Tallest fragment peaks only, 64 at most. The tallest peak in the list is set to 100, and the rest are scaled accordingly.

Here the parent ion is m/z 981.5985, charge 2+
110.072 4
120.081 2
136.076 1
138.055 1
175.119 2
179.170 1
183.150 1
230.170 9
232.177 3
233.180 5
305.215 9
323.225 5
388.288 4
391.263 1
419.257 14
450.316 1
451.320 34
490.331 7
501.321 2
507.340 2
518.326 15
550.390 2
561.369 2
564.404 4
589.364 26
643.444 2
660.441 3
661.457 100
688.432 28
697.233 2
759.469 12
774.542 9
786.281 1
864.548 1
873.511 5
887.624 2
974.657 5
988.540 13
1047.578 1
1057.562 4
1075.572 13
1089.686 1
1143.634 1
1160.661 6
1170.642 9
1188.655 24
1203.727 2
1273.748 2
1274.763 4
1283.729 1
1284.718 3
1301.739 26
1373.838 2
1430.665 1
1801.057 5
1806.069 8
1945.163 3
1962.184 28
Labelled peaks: y1 +K(tmtpro) 451.320; y2 +L 564.404; y3 +P 661.457; y4 +I 774.542; y5 +L 887.624; y6 +S 974.657; y7 +D 1089.686; y8 +N 1203.727; y9 +A 1274.763; y10 +V 1373.838; b1 +(tmtpro)-N 419.257; b2 +V 518.326; b3 +A 589.364; b4 +V 688.432; b5 +A 759.469; b6 +N 873.511; b7 +D 988.540; b8 +S 1075.572; b9 +L 1188.655; b10 +I 1301.739; y3-H2O 643.444; b8-H2O 1057.562; b9-H2O 1170.642; b10-H2O 1283.729; b10-NH3 1284.718; a1 391.263; a2 490.331; a3 561.369; a4 660.441; a8 1047.578; a9 1160.661; a10 1273.748; parent 1962.184; cleaved tag 305.215
Best hit: (tmtpro)-NVAVANDSLIPLK(tmtpro), probability 0.99
Mods: a TMTpro tag on the N-terminus and a TMTpro tag on K13; Share of listed intensity explained: 86%; Bond coverage: 12 of 12; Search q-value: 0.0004; Source protein: Mitochondrial ribonuclease P catalytic subunit-like (LOC103058244, A0A9F2WHK8); Protein positions: 93-105; Protein's organism: Python bivittatus

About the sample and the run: In terms of species, the sample is from Python bivittatus. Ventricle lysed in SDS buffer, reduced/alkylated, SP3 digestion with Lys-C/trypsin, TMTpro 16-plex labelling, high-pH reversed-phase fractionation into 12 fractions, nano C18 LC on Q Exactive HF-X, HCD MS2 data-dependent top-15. Experimental condition: material: heart ventricle tissue; mixed: pooled feeding timepoints (TMT multiplex). The protease here was trypsin. Acquired on Q Exactive HF-X. Fragment m/z values are singly charged equivalents where a charge could be assigned, and as recorded otherwise.